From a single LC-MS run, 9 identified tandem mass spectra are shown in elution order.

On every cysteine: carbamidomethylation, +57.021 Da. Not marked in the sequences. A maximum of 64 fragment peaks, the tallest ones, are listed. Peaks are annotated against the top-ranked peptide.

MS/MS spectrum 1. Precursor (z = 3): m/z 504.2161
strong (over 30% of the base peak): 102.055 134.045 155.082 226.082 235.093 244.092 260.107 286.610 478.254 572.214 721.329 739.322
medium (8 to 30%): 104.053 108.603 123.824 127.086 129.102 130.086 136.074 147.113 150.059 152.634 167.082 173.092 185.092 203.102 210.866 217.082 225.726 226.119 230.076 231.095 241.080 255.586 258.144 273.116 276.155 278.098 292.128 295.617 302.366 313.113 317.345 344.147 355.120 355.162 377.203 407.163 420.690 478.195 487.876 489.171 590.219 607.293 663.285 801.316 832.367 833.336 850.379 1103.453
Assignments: [(102.055, "immonium E"), (104.053, "immonium M"), (129.102, "y1-H2O"), (130.086, "y1-NH3"), (147.113, "y1"), (258.144, "y2-H2O"), (260.107, "b2"), (276.155, "y2"), (377.203, "y3"), (478.254, "y4"), (489.171, "b4"), (572.214, "b5-H2O"), (590.219, "b5"), (607.293, "y5"), (721.329, "y6"), (832.367, "y7-H2O"), (850.379, "y7")]
Peptide: MQNDTAENETTEK - 99%
Modifications: none
Elemental formula: C58H95N17O28S
Protein: Caldesmon (CALD1, Q05682)
Stretches of unproven order: M1-Q2, N3-D4

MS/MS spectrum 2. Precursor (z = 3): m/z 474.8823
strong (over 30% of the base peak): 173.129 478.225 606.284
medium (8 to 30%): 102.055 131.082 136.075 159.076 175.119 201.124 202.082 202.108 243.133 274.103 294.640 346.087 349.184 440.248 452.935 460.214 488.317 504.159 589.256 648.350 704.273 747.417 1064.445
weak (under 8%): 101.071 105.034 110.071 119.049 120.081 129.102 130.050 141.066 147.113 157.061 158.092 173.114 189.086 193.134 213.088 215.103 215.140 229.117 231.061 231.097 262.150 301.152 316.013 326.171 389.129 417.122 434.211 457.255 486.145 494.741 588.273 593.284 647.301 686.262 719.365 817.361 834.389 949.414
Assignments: [(101.071, "immonium Q"), (102.055, "immonium E"), (131.082, "SA-CO internal"), (141.066, "SA-H2O internal"), (158.092, "y1-NH3"), (159.076, "SA internal"), (173.129, "a2"), (175.119, "y1"), (201.124, "b2"), (229.117, "DL internal"), (231.061, "DD internal"), (262.150, "y2"), (274.103, "SAD internal"), (294.640, "y5-H2O 2+"), (346.087, "DDD internal"), (349.184, "y3"), (389.129, "SADD internal"), (417.122, "ADDD internal"), (460.214, "y4-H2O"), (478.225, "y4"), (588.273, "y5-H2O"), (589.256, "b6"), (606.284, "y5"), (686.262, "b7-H2O"), (704.273, "b7"), (719.365, "y6"), (817.361, "b8"), (834.389, "y7"), (949.414, "y8"), (1064.445, "y9")]
Peptide: SISADDDLQESSR - 99%
Modifications: none
Elemental formula: C55H91N17O27
Protein: Negative elongation factor E (NELFE, P18615)
Stretches of unproven order: S1-I2, S3-A4

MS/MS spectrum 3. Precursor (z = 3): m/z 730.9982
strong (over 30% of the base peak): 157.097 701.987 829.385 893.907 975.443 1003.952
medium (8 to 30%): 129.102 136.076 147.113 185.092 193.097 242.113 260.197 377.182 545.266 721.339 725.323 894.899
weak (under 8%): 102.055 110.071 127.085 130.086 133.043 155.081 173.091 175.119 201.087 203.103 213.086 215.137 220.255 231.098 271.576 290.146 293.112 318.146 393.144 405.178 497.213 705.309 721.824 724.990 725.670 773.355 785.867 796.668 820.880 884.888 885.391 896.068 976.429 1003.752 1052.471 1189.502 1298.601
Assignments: [(102.055, "immonium E"), (127.085, "PG-CO internal"), (129.102, "y1-H2O"), (130.086, "y1-NH3"), (136.076, "immonium Y"), (147.113, "y1"), (155.081, "PG internal"), (157.097, "a2"), (185.092, "b2"), (203.103, "TE-CO internal"), (213.086, "TE-H2O internal"), (231.098, "TE internal"), (242.113, "b3"), (260.197, "y2"), (293.112, "YE internal"), (318.146, "PGY internal"), (377.182, "a4"), (405.178, "b4"), (701.987, "y18 3+"), (721.339, "y12 2+"), (724.990, "parent-H2O 3+"), (725.323, "parent-NH3 3+"), (785.867, "y13 2+"), (820.880, "y14-NH3 2+"), (829.385, "y14 2+"), (885.391, "y15-NH3 2+"), (893.907, "y15 2+"), (975.443, "y16 2+"), (1003.952, "y17 2+"), (1052.471, "y18 2+")]
Peptide: SPGYESESSRYESQNTELK - 99%
Modifications: none
Elemental formula: C91H139N25O38
Protein: Zinc finger protein 768 (ZNF768, Q9H5H4)
Stretches of unproven order: S8-E17

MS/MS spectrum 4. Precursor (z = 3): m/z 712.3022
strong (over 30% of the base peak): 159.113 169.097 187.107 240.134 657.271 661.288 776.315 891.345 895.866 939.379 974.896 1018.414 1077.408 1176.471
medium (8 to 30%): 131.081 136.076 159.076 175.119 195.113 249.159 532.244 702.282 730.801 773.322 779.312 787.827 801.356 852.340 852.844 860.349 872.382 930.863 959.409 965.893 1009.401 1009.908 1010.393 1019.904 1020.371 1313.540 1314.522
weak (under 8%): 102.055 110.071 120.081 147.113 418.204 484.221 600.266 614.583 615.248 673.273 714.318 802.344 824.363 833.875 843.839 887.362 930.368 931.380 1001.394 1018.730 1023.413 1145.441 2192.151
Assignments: [(102.055, "immonium E"), (110.071, "immonium H"), (120.081, "immonium F"), (131.081, "SA-CO internal"), (159.076, "SA internal"), (159.113, "a2"), (169.097, "b2-H2O"), (175.119, "y1"), (187.107, "b2"), (240.134, "b3-H2O"), (418.204, "y3"), (532.244, "y4"), (657.271, "y11 2+"), (661.288, "y5"), (730.801, "y12 2+"), (776.315, "y6"), (779.312, "y13-NH3 2+"), (787.827, "y13 2+"), (843.839, "y14-NH3 2+"), (852.340, "y14 2+"), (852.844, "y14 2+ M+1"), (887.362, "y15-NH3 2+"), (891.345, "y7"), (895.866, "y15 2+"), (930.368, "y16-H2O 2+"), (930.863, "y16-NH3 2+"), (939.379, "y16 2+"), (959.409, "b9"), (965.893, "y17-H2O 2+"), (974.896, "y17 2+"), (1009.401, "y18-H2O 2+"), (1009.908, "y18-NH3 2+"), (1018.414, "y18 2+"), (1020.371, "y8"), (1077.408, "y9"), (1176.471, "y10"), (1313.540, "y11")]
Peptide: VSASSENFHVGEN[Deamidated]DENQDR - 99%
Modifications: deamidation on N13
Elemental formula: C85H127N27O38
Protein: Sodium- and chloride-dependent neutral and basic amino acid transporter B(0+) (SLC6A14, Q9UN76)
Stretches of unproven order: Q17-D18

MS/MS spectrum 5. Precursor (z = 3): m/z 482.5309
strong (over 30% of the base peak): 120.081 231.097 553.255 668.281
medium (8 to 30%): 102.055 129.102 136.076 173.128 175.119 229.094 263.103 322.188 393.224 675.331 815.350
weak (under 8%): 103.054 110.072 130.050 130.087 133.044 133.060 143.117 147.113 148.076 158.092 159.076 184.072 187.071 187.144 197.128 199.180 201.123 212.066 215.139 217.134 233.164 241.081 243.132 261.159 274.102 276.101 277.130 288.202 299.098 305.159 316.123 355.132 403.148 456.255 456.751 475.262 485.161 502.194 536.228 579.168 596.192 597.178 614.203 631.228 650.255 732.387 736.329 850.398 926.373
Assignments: [(102.055, "immonium E"), (120.081, "immonium F"), (133.044, "immonium C(cam)"), (158.092, "y1-NH3"), (159.076, "GE-CO internal"), (175.119, "y1"), (187.071, "GE internal"), (212.066, "b2-NH3"), (229.094, "b2"), (263.103, "FD internal"), (274.102, "SGE internal"), (277.130, "y4 2+"), (299.098, "b3-NH3"), (305.159, "y2-NH3"), (316.123, "b3"), (322.188, "y2"), (355.132, "b4-H2O"), (393.224, "y3"), (403.148, "SGEE internal"), (485.161, "b5-NH3"), (502.194, "b5"), (536.228, "y4-NH3"), (553.255, "y4"), (614.203, "b6-NH3"), (631.228, "b6"), (668.281, "y5"), (815.350, "y6"), (926.373, "y7-H2O")]
Peptide: NNSGEEFDCAFR - 99%
Modifications: only the fixed ones
Elemental formula: C59H84N18O23S
Protein: RNA cytosine C(5)-methyltransferase NSUN2 (NSUN2, Q08J23)
Stretches of unproven order: G4-E5

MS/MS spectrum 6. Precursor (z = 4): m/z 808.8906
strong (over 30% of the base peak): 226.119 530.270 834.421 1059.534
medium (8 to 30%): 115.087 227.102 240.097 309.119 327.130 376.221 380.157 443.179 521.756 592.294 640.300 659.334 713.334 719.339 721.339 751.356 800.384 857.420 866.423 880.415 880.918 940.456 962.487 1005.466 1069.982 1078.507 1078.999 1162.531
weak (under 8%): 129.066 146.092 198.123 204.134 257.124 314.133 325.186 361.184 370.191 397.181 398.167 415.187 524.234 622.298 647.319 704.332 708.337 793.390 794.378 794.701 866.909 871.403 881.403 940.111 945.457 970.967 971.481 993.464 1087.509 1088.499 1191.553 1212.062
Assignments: [(129.066, "AG internal"), (198.123, "PQ-CO internal"), (204.134, "y2"), (226.119, "PQ internal"), (227.102, "EP internal"), (240.097, "b2-NH3"), (257.124, "b2"), (314.133, "PES internal"), (325.186, "PQV internal"), (327.130, "b3-NH3"), (376.221, "y4"), (397.181, "b4-H2O"), (398.167, "b4-NH3"), (415.187, "b4"), (443.179, "EPES internal"), (521.756, "y10-NH3 2+"), (530.270, "y10 2+"), (592.294, "y6"), (622.298, "b6-H2O"), (640.300, "b6"), (721.339, "y7"), (751.356, "y14 2+"), (793.390, "b8-NH3"), (800.384, "b22 3+"), (834.421, "y8"), (857.420, "b16-H2O 2+"), (866.423, "b16 2+"), (940.111, "y26 3+"), (945.457, "y9-NH3"), (962.487, "y9"), (970.967, "b18-NH3 2+"), (1059.534, "y10"), (1078.507, "b20-H2O 2+"), (1078.999, "b20-NH3 2+"), (1087.509, "b20 2+"), (1162.531, "y21 2+"), (1191.553, "b22-NH3 2+"), (1212.062, "y22 2+")]
Peptide: QQSAPQVAVN[Deamidated]GHRDLEPESEPQLESETAGK - 90%
Modifications: deamidation on N10
Elemental formula: C134H214N40O53
Protein: Epidermal growth factor receptor kinase substrate 8-like protein 1 (EPS8L1, Q8TE68)
Stretches of unproven order: S3-A4, P5-Q6, V7-A8, N10-E16, P17-E20, S25-E26, T27-A28, G29-K30

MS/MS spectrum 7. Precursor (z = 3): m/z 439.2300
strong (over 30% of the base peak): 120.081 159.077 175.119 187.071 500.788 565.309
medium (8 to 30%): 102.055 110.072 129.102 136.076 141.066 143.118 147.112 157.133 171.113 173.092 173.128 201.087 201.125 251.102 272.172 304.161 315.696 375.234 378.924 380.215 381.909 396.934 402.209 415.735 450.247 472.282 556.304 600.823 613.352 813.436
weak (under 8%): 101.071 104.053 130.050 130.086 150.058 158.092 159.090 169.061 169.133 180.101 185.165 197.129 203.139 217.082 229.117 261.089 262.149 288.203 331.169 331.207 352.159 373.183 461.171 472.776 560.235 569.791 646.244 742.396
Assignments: [(102.055, "immonium E"), (143.118, "GI-CO internal"), (158.092, "y1-NH3"), (159.077, "a2"), (159.090, "immonium W"), (169.061, "b2-H2O"), (171.113, "GI internal"), (173.092, "AE-CO internal"), (175.119, "y1"), (187.071, "b2"), (201.087, "AE internal"), (315.696, "y4 2+"), (380.215, "y5 2+"), (415.735, "y6 2+"), (472.282, "y7 2+"), (500.788, "y8 2+"), (556.304, "y9-H2O 2+"), (565.309, "y9 2+"), (600.823, "y10 2+"), (613.352, "y4-NH3"), (742.396, "y5-NH3"), (813.436, "y6-NH3")]
Peptide: DAEGIAEWLRR - 99%
Modifications: none
Elemental formula: C57H90N18O18
Protein: Protein disulfide-isomerase A2 (PDIA2, Q13087)
Stretches of unproven order: W8-R10

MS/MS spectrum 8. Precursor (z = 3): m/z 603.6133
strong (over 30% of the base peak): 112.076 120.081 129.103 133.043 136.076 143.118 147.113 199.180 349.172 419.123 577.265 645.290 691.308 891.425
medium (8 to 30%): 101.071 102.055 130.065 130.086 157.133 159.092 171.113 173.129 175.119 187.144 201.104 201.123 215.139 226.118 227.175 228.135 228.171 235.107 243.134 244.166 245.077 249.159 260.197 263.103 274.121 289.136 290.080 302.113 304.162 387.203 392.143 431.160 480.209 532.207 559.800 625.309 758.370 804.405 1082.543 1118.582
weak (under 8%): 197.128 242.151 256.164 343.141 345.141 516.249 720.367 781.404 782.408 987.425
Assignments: [(102.055, "immonium E"), (129.103, "y1-H2O"), (130.086, "y1-NH3"), (133.043, "immonium C(cam)"), (147.113, "y1"), (199.180, "a2"), (227.175, "b2"), (289.136, "y5 2+"), (343.141, "NPM internal"), (349.172, "y3"), (387.203, "b3"), (419.123, "CEE internal"), (431.160, "PMSD internal"), (480.209, "y4"), (516.249, "b4"), (532.207, "LCEE internal"), (577.265, "y5"), (645.290, "b5"), (691.308, "y6"), (758.370, "b6"), (891.425, "y8"), (987.425, "b8-H2O")]
Peptide: LLCEELCSLNPMSDK - 99%
Modifications: only the fixed ones
Elemental formula: C74H125N19O27S3
Protein: DIS3-like exonuclease 2 (DIS3L2, Q8IYB7)
Stretches of unproven order: S8-L9, S13-D14

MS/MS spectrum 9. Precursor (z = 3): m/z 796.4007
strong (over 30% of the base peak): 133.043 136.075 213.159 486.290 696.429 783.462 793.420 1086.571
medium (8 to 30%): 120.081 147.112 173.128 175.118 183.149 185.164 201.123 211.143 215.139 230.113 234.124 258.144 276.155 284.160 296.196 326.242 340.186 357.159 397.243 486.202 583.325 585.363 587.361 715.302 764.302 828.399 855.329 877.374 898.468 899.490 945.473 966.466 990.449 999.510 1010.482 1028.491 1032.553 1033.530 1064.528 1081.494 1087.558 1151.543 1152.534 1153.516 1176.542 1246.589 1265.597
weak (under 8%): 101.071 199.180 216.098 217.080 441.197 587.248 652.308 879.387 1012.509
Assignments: [(101.071, "immonium Q"), (133.043, "immonium C(cam)"), (147.112, "y1"), (173.128, "a2"), (201.123, "b2"), (258.144, "y2-H2O"), (276.155, "y2"), (296.196, "b3-H2O"), (340.186, "PLE internal"), (357.159, "PMQ internal"), (486.202, "PMQE internal"), (486.290, "y4"), (587.248, "PMQET internal"), (696.429, "y6"), (715.302, "PMQETQ internal"), (783.462, "y7"), (1010.482, "b9-H2O"), (1028.491, "b9"), (1086.571, "y10"), (1246.589, "y11")]
Peptide: LSLPMQETQLCSTDSPLPLEK - 90%
Modifications: only the fixed ones
Elemental formula: C102H171N25O36S2
Protein: Golgin subfamily A member 3 (GOLGA3, Q08378)
Stretches of unproven order: L1-S2, L3-Q9, S12-D14, P16-L17, P18-L19

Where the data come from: The sample material stems from Homo sapiens. Sample conditions: material: colorectal tissue, microdissected cells (FFPE); clinical group: cancer. The proteins were cleaved with trypsin. How were the ions fragmented? By HCD.